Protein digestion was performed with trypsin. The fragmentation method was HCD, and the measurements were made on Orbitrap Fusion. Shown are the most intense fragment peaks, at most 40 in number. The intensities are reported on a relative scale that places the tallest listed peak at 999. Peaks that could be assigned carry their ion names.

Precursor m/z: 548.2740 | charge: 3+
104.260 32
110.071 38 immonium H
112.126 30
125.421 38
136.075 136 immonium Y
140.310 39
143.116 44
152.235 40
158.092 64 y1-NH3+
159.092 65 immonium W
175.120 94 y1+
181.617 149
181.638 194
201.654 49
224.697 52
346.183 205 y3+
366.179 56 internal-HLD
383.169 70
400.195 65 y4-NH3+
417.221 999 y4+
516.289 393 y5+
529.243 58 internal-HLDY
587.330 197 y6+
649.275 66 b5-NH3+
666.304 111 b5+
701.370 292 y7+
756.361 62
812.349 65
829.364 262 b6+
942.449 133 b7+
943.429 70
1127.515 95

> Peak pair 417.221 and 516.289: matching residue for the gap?
Delta = 99.068; match: valine (V) (residue mass 99.068).

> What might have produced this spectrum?
WNHLDYLNAVAGNR
ID confidence: 0.99